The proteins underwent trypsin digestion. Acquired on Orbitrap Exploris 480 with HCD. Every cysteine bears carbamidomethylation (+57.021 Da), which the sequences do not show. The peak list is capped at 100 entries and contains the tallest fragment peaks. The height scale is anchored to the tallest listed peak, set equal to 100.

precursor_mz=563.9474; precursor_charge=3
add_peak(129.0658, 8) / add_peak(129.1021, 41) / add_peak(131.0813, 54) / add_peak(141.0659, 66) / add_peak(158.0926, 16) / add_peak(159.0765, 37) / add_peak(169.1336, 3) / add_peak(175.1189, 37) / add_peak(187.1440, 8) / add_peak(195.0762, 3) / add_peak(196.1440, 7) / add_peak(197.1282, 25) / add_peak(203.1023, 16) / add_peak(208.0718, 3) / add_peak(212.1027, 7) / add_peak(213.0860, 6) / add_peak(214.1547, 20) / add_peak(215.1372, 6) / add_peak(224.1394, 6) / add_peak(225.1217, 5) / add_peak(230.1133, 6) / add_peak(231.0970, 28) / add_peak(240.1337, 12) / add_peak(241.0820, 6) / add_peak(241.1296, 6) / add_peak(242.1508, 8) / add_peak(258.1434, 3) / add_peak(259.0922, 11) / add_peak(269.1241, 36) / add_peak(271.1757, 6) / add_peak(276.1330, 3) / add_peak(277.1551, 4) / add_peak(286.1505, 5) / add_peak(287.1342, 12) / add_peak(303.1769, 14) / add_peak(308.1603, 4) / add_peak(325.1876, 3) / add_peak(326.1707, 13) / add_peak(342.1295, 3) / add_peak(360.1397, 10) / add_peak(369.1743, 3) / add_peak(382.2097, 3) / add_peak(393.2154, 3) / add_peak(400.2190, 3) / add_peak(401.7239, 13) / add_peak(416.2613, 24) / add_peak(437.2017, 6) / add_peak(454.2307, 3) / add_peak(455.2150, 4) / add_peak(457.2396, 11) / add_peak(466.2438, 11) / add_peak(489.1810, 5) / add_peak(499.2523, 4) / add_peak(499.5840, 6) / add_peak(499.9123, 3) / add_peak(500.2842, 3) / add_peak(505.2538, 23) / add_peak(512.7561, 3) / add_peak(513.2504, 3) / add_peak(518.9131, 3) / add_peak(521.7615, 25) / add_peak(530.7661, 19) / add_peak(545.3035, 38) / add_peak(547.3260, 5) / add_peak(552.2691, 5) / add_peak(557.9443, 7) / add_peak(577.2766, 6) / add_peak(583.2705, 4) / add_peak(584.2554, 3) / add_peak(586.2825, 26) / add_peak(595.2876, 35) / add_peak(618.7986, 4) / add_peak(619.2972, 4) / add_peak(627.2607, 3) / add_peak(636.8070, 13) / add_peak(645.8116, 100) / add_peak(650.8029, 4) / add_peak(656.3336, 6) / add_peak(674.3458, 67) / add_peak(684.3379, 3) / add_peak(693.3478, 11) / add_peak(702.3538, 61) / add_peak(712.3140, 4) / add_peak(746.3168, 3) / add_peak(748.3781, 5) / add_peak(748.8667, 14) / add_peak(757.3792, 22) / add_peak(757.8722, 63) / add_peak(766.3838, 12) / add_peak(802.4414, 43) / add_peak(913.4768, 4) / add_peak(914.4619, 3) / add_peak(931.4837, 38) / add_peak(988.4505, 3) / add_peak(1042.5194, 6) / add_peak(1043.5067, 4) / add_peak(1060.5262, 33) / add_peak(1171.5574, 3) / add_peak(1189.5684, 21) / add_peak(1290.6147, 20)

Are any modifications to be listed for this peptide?
No reportable modification.

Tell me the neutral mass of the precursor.
The neutral mass is 1688.820 Da, from (m/z − 1.00728) × 3.

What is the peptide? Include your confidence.
  GTQLTEEEKEELQR, probability 99%

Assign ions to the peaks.
645.8116: y10 2+ | 674.3458: y5 | 141.0659: b2-H2O | 757.8722: y12-NH3 2+ | 702.3538: y11 2+ | 131.0813: a2 | 802.4414: y6 | 545.3035: y4 | 931.4837: y7 | 159.0765: b2 | 175.1189: y1 | 269.1241: b3-H2O | 595.2876: y9 2+ | 1060.5262: y8 | 231.0970: int. TE | 586.2825: y9-H2O 2+ | 197.1282: int. LT-H2O | 521.7615: y8-H2O 2+ | 416.2613: y3 | 757.3792: y12-H2O 2+ | 1189.5684: y9 | 1290.6147: y10 | 214.1547: int. QL-CO | 530.7661: y8 2+ | 203.1023: int. TE-CO | 158.0926: y1-NH3 | 303.1769: y2 | 401.7239: y6 2+ | 636.8070: y10-H2O 2+ | 240.1337: int. EK-H2O | 766.3838: y12 2+ | 287.1342: b3 | 693.3478: y11-H2O 2+ | 466.2438: y7 2+ | 457.2396: y7-H2O 2+ | 259.0922: int. EE | 360.1397: int. TEE | 242.1508: int. QL | 187.1440: int. LT-CO | 557.9443: precursor-H2O 3+ | 212.1027: int. TQ-H2O | 213.0860: int. TE-H2O | 215.1372: int. LT | 656.3336: y5-H2O | 230.1133: int. TQ | 241.0820: int. EE-H2O | 1042.5194: y8-H2O | 489.1810: int. TEEE | 286.1505: y2-NH3 | 913.4768: y7-H2O | 1043.5067: y8-NH3 | 1171.5574: y9-H2O | 382.2097: b4-H2O | 914.4619: y7-NH3 | 393.2154: y6-NH3 2+ | 342.1295: int. TEE-H2O | 400.2190: b4 | 258.1434: int. EK